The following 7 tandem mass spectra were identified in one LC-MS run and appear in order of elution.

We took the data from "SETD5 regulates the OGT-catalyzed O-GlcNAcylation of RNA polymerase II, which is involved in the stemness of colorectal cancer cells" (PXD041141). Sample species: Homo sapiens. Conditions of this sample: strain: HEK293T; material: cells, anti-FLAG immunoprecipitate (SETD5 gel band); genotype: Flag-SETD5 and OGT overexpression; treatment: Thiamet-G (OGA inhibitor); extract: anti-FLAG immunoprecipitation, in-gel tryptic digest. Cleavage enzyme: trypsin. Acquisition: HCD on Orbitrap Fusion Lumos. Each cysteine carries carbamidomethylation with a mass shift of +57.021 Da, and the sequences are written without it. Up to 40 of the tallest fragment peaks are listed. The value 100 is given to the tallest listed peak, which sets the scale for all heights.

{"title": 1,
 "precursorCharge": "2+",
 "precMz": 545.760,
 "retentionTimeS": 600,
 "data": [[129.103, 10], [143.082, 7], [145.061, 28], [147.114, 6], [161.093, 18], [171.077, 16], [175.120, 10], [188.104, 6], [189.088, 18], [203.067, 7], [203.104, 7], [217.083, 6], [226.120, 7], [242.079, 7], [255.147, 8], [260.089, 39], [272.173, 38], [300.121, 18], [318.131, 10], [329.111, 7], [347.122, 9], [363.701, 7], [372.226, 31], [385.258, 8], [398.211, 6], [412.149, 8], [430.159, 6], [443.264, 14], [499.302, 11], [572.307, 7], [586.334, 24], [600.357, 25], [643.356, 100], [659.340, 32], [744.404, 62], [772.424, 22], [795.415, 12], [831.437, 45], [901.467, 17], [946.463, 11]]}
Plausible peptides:
* SGDSTPGAATAR (0.90)
Molecular formula: C42H71N15O19
Protein's organism: Homo sapiens
Annotated peaks: 143.082 is internal AA; 145.061 is b2; 161.093 is internal ST-28; 171.077 is internal ST-18; 175.120 is y1; 189.088 is internal ST; 203.067 is internal DS; 226.120 is internal PGA; 242.079 is b3-18; 260.089 is b3; 329.111 is b4-18; 347.122 is b4; 363.701 is y8-18^2; 430.159 is b5-18; 643.356 is y7; 744.404 is y8; 831.437 is y9; 946.463 is y10

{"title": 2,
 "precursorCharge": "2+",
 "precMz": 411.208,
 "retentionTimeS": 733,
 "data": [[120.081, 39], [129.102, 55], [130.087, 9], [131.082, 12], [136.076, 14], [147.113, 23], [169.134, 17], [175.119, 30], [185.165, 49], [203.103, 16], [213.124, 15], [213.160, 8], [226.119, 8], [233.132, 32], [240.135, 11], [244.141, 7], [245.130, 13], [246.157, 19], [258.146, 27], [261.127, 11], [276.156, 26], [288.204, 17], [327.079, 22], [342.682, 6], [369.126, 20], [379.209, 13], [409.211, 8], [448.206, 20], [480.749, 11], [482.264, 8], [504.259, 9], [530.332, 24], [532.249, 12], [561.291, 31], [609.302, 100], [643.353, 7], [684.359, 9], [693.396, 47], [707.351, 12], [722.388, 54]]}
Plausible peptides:
* M(+15.99)LLGDEK (0.98)
Molecular formula: C34H60N8O13S
Protein's organism: Homo sapiens
Annotated peaks: 129.102 is y1-18; 130.087 is y1-17; 147.113 is y1; 233.132 is a2; 258.146 is y2-18; 261.127 is b2; 276.156 is y2; 379.209 is parent-64^2; 448.206 is y4; 482.264 is b5-64; 561.291 is y5

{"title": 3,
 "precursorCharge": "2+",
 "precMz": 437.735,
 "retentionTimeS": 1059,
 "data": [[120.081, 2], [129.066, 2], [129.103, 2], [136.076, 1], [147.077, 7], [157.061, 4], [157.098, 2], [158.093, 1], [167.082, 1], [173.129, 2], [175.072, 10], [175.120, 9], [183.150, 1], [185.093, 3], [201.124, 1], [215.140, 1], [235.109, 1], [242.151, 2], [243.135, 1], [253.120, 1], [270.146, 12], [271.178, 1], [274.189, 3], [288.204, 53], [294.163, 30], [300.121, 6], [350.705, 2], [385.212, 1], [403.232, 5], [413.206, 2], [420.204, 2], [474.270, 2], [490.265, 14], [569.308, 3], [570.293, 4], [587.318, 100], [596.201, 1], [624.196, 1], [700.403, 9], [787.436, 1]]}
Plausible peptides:
* SSLPSDLR (0.99)
Molecular formula: C36H63N11O14
Protein's organism: Homo sapiens
Annotated peaks: 147.077 is a2; 157.061 is b2-18; 157.098 is internal PS-28; 158.093 is y1-17; 167.082 is internal PS-18; 173.129 is internal SL-28; 175.072 is b2; 175.120 is y1; 185.093 is internal PS; 201.124 is internal SL; 270.146 is b3-18; 271.178 is y2-17; 288.204 is y2; 294.163 is y5^2; 300.121 is internal PSD; 350.705 is y6^2; 385.212 is b4; 403.232 is y3; 413.206 is internal LPSD; 490.265 is y4; 569.308 is y5-18; 570.293 is y5-17; 587.318 is y5; 700.403 is y6; 787.436 is y7

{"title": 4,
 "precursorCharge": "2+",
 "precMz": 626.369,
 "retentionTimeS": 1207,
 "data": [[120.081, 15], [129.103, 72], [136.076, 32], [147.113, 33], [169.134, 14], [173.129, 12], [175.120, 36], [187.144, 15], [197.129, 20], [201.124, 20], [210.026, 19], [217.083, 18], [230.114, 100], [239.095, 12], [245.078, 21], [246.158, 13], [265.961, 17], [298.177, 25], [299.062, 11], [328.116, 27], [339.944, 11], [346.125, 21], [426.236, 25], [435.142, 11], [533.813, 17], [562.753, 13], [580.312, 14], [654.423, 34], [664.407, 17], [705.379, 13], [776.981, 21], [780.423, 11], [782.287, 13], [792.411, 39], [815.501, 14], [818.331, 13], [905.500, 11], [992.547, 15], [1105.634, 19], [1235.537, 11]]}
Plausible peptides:
* KGPESVPPSLLK (0.90)
Molecular formula: C57H98N14O17
Protein's organism: Homo sapiens
Annotated peaks: 129.103 is y1-18; 147.113 is y1; 533.813 is y10^2; 580.312 is b6-18; 654.423 is y6; 992.547 is b10; 1105.634 is b11

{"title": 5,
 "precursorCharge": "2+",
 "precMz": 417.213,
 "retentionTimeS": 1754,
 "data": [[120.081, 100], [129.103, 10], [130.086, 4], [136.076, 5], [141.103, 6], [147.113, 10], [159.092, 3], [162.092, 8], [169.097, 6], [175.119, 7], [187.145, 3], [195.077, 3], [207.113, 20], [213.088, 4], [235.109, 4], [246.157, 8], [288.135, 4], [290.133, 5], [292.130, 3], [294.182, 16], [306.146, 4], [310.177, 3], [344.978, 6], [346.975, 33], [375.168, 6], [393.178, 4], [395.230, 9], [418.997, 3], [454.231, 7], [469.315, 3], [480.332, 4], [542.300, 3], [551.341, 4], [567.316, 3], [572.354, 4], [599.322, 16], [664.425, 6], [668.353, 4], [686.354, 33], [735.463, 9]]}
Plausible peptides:
* FSGFTFK (0.99)
Molecular formula: C42H56N8O10
Protein's organism: Homo sapiens
Annotated peaks: 120.081 is immonium F; 129.103 is y1-18; 130.086 is y1-17; 147.113 is y1; 207.113 is a2; 235.109 is b2; 288.135 is internal GFT-18; 292.130 is b3; 294.182 is y2; 306.146 is internal GFT; 393.178 is internal SGFT; 395.230 is y3; 542.300 is y4; 599.322 is y5; 686.354 is y6

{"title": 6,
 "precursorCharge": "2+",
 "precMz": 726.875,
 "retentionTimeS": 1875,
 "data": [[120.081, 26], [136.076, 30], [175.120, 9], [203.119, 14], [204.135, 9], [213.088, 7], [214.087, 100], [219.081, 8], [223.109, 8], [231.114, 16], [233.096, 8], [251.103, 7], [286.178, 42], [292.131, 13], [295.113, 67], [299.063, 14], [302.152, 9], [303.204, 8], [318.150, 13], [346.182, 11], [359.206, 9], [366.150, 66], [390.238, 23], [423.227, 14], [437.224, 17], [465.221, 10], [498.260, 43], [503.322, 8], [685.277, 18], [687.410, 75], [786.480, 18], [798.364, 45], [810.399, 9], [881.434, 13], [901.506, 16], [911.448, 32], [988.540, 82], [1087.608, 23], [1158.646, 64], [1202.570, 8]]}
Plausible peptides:
* FM(+15.99)AVSDVPSLSVGK (0.99)
Molecular formula: C64H105N15O21S
Protein's organism: Homo sapiens
Annotated peaks: 120.081 is immonium F; 204.135 is y2; 219.081 is internal M(+15.99)A; 231.114 is b2-64; 286.178 is y3-17; 295.113 is b2; 302.152 is b3-64; 303.204 is y3; 318.150 is internal M(+15.99)AV; 366.150 is b3; 390.238 is y4; 437.224 is a4; 465.221 is b4; 503.322 is y5; 687.410 is y7; 786.480 is y8; 901.506 is y9; 988.540 is y10; 1087.608 is y11; 1158.646 is y12

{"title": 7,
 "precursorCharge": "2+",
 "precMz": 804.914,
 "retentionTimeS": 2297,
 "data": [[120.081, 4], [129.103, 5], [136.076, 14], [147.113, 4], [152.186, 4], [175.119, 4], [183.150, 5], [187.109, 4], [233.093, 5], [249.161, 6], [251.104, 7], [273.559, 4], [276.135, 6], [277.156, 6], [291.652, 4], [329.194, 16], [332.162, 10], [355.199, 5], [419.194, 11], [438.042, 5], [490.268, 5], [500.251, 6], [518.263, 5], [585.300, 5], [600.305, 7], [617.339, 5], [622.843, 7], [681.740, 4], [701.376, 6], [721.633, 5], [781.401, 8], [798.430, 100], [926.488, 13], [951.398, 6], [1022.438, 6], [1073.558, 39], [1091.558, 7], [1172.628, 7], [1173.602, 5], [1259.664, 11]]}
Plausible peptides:
* YSVSVFQPPFQPGR (0.99)
Molecular formula: C76H109N19O20
Protein's organism: Homo sapiens
Annotated peaks: 120.081 is immonium F; 136.076 is immonium Y; 175.119 is y1; 187.109 is internal SV; 233.093 is b2-18; 251.104 is b2; 276.135 is internal FQ; 329.194 is y3; 332.162 is b3-18; 419.194 is b4-18; 518.263 is b5-18; 701.376 is y6; 781.401 is y7-17; 798.430 is y7; 926.488 is y8; 1073.558 is y9; 1172.628 is y10; 1259.664 is y11